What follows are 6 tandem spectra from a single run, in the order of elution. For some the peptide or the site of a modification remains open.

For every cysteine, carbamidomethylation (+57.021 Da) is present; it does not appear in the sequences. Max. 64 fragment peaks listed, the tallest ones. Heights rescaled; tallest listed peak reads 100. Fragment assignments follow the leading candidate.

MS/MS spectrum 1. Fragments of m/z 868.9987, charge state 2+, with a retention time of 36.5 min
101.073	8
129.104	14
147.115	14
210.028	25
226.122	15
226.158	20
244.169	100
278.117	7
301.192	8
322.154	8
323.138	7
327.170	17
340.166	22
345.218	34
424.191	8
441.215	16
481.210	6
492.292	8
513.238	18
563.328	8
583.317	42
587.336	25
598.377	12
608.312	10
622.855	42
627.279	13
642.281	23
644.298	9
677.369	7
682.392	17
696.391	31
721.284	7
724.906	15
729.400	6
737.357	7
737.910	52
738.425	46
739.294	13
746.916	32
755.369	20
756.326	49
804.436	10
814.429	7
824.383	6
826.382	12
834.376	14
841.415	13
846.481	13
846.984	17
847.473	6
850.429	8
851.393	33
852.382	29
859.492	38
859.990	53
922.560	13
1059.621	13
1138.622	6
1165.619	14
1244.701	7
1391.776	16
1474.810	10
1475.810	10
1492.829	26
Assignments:
m/z 101.073: Q immonium
m/z 129.104: y1-18
m/z 147.115: y1
m/z 226.122: internal PQ
m/z 226.158: y2-18
m/z 244.169: y2
m/z 345.218: y3
m/z 492.292: y4
m/z 563.328: y5
m/z 587.336: b10^2+
m/z 598.377: b5
m/z 622.855: b11^2+
m/z 677.369: y6
m/z 696.391: b12^2+
m/z 737.910: b13-18^2+
m/z 746.916: b13^2+
m/z 814.429: y7
m/z 859.492: prec-18^2+
m/z 859.990: prec-17^2+
m/z 922.560: b8
m/z 1059.621: b9
m/z 1138.622: y10
m/z 1244.701: b11
m/z 1391.776: b12
m/z 1474.810: b13-18
m/z 1475.810: b13-18 iso1
m/z 1492.829: b13
Peptide matches:
1. ITINRPQVHNAFTPK via the M+1 peak	firm
Modified residues: none | Share of listed intensity explained: 51% | Bonds covered: 8 of 14 | Protein's organism: Carnobacterium divergens

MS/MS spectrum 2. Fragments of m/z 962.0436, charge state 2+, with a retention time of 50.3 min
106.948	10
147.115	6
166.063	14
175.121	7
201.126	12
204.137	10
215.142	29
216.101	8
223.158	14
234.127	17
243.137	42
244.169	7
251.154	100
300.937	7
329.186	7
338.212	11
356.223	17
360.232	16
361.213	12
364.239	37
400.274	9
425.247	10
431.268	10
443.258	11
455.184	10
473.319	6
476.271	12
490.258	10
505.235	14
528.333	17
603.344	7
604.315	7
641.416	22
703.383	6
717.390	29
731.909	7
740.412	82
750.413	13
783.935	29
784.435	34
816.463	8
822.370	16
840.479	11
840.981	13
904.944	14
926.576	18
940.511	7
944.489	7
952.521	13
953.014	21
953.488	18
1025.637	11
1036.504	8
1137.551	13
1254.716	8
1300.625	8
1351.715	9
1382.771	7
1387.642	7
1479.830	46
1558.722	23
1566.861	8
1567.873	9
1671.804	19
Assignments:
m/z 147.115: y1
m/z 215.142: a2
m/z 243.137: b2
m/z 244.169: y2
m/z 338.212: b3-18
m/z 356.223: b3
m/z 400.274: y3
m/z 425.247: b4-18
m/z 443.258: b4
m/z 528.333: y4
m/z 641.416: y5
m/z 731.909: y13-17^2+
m/z 740.412: y13^2+
m/z 783.935: y14^2+
m/z 784.435: y14^2+ iso1
m/z 840.479: y15^2+
m/z 840.981: y15^2+ iso1
m/z 926.576: y7
m/z 1025.637: y8
m/z 1254.716: y10
m/z 1382.771: y12
m/z 1479.830: y13
m/z 1566.861: y14
m/z 1567.873: y14 iso1
Peptide matches:
1. EILSPGANDVWVIQRPK via the M+1 peak	firm
Modified residues: none | Share of listed intensity explained: 44% | Bonds covered: 12 of 16 | Protein's organism: Carnobacterium divergens

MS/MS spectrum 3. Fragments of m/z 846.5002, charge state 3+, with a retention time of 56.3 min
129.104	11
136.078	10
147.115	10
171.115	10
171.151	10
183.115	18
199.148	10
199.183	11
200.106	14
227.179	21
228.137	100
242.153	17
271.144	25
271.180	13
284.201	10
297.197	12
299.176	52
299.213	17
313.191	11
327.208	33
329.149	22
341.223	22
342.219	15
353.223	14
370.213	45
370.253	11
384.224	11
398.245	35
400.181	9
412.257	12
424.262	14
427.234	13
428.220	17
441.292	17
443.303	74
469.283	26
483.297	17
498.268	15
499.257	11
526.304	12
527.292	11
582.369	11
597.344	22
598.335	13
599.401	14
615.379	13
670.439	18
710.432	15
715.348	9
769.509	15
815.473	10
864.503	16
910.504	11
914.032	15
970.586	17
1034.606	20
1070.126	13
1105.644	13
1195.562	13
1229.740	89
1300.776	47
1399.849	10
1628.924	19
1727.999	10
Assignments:
m/z 129.104: y1-18
m/z 136.078: Y immonium
m/z 147.115: y1
m/z 171.115: internal AV
m/z 171.151: internal VV-28
m/z 199.148: internal VV
m/z 200.106: internal AAG
m/z 228.137: b3
m/z 242.153: internal VAA
m/z 271.144: internal AAGA
m/z 284.201: internal AIV
m/z 297.197: internal PAK
m/z 299.176: internal VAAG
m/z 299.213: a4
m/z 313.191: internal VVN
m/z 327.208: b4
m/z 329.149: internal VND
m/z 341.223: internal AVVA
m/z 370.253: a5
m/z 398.245: b5
m/z 428.220: internal VVND
m/z 443.303: y4
m/z 469.283: b6
m/z 526.304: b7
m/z 582.369: y6-17
m/z 597.344: b8
m/z 599.401: y6
m/z 615.379: y12^2+
m/z 670.439: y7
m/z 710.432: b9
m/z 769.509: y8
m/z 864.503: y17^2+
m/z 914.032: y18^2+
m/z 970.586: y19^2+
m/z 1034.606: y21^2+
m/z 1070.126: y22^2+
m/z 1105.644: y23^2+
m/z 1229.740: y12
m/z 1300.776: y13
m/z 1399.849: y14
m/z 1628.924: y16
m/z 1727.999: y17
Peptide matches:
1. GAVVAAGAIVVNDVAPYTVVAGVPAKK via the M+1 peak	firm
Modified residues: none | Share of listed intensity explained: 75% | Bonds covered: 17 of 26 | Protein's organism: Carnobacterium divergens

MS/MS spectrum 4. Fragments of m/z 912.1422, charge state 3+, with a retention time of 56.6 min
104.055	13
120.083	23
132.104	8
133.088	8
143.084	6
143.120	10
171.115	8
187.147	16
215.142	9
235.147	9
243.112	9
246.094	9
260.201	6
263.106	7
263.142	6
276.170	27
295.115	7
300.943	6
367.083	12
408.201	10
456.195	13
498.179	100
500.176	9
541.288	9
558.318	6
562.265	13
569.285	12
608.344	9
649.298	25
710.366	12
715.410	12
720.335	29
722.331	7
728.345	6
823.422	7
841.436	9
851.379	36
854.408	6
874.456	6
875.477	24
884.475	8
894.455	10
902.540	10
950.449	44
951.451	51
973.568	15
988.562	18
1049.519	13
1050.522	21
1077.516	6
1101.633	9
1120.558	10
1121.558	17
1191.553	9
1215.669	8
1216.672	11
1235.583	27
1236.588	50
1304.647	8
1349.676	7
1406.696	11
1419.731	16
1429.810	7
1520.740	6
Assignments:
m/z 120.083: F immonium
m/z 143.084: b2
m/z 710.366: y12^2+
m/z 1077.516: y9-17
m/z 1191.553: y10-18
m/z 1304.647: y11-18
m/z 1419.731: y12
Peptide matches:
1. AAFDTN(deam)GPVIVDIPIDYQDNKELGK via the M+1 peak	speculative
2. AAFDTNGPVIVDIPIDYQDNKELGK via the M+2 peak	speculative

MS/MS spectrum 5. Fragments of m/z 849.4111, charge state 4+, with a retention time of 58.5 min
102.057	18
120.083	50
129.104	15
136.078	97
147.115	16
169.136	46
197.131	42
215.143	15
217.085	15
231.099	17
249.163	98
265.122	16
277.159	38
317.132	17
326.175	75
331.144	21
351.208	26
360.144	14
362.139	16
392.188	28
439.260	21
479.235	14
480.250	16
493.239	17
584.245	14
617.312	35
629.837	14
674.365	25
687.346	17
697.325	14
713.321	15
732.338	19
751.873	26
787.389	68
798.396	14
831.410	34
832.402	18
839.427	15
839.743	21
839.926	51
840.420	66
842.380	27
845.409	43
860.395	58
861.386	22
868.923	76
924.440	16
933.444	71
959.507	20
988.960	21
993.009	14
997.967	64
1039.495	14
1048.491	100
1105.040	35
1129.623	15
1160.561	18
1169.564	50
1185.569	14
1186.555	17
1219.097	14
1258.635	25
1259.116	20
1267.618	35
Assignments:
m/z 102.057: E immonium
m/z 120.083: F immonium
m/z 129.104: y1-18
m/z 136.078: Y immonium
m/z 147.115: y1
m/z 169.136: internal PV-28
m/z 197.131: internal PV
m/z 215.143: internal LT
m/z 217.085: internal DT
m/z 231.099: internal TE
m/z 249.163: a2
m/z 265.122: internal TY
m/z 277.159: b2
m/z 326.175: internal PVE
m/z 351.208: y3
m/z 360.144: internal TEE
m/z 392.188: b3
m/z 439.260: internal PVEL
m/z 480.250: y4
m/z 493.239: b4
m/z 617.312: y5
m/z 629.837: y11^2+
m/z 687.346: y12^2+
m/z 713.321: b6
m/z 732.338: y6
m/z 751.873: y13^2+
m/z 787.389: y14^2+
m/z 831.410: y7
m/z 832.402: a7
m/z 842.380: b7-18
m/z 845.409: y22^3+
m/z 860.395: b7
m/z 868.923: y15^2+
m/z 924.440: y16-18^2+
m/z 933.444: y16^2+
m/z 959.507: y8
m/z 988.960: y17-18^2+
m/z 997.967: y17^2+
m/z 1039.495: y18-18^2+
m/z 1048.491: y18^2+
m/z 1105.040: y19^2+
m/z 1129.623: y10
m/z 1160.561: y20-18^2+
m/z 1169.564: y20^2+
m/z 1185.569: b10
m/z 1219.097: y21^2+
m/z 1259.116: y22-17^2+
m/z 1267.618: y22^2+
Peptide matches:
1. LYDTYGFPVELTEEYAEDEGLKVDHEGFK via the M+1 peak	firm
Modified residues: none | Share of listed intensity explained: 82% | Bonds covered: 24 of 28 | Protein's organism: Carnobacterium divergens

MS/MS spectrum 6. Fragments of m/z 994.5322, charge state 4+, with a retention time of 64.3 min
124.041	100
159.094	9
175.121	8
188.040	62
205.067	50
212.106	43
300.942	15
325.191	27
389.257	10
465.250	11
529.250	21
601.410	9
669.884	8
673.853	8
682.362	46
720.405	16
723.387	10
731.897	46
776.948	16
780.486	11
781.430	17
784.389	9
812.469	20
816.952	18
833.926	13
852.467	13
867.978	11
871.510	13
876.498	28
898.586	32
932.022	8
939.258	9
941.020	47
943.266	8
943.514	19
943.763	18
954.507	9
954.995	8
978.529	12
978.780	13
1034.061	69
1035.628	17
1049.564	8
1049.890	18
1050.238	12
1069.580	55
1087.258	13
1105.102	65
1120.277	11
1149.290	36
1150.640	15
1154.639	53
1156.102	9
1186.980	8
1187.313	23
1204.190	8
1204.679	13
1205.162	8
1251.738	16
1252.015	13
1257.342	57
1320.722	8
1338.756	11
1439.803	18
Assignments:
m/z 159.094: W immonium
m/z 175.121: y1
m/z 205.067: b2
m/z 212.106: internal PN
m/z 325.191: internal PNL
m/z 389.257: y3
m/z 465.250: b5-64
m/z 529.250: b5
m/z 601.410: y5
m/z 669.884: y12^2+
m/z 720.405: y13^2+
m/z 776.948: y14^2+
m/z 784.389: b15^2+
m/z 812.469: y15^2+
m/z 833.926: b16^2+
m/z 867.978: y16-17^2+
m/z 876.498: y16^2+
m/z 898.586: y8
m/z 932.022: y17-18^2+
m/z 941.020: y17^2+
m/z 943.266: y35^4+
m/z 943.514: y35^4+ iso1
m/z 943.763: y35^4+ iso2
m/z 954.507: b19^2+
m/z 1034.061: y18^2+
m/z 1049.564: y29^3+
m/z 1049.890: y29^3+ iso1
m/z 1069.580: y19^2+
m/z 1087.258: y30^3+
m/z 1105.102: y20^2+
m/z 1120.277: y31^3+
m/z 1149.290: y32^3+
m/z 1154.639: y21^2+
m/z 1186.980: y33^3+
m/z 1187.313: y33^3+ iso1
m/z 1257.342: y35^3+
m/z 1338.756: y12
m/z 1439.803: y13
Peptide matches:
1. GM(ox)PNLSVIRPADGNEVVAAWEQAITSTDHPTVLVLTR via the M+1 peak	firm
Modified residues: oxidation on M2 | Share of listed intensity explained: 63% | Bonds covered: 21 of 36 | Protein's organism: Carnobacterium divergens

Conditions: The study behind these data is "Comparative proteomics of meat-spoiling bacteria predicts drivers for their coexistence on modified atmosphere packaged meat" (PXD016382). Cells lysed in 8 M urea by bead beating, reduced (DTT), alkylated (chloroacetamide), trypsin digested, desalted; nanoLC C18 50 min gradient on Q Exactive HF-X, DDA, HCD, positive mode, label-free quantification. The sample: material: bacterial cells; medium: meat simulation medium; time: exponential growth phase. Proteolysis was carried out with trypsin. The spectra come from Q Exactive HF-X, and fragmentation was by HCD.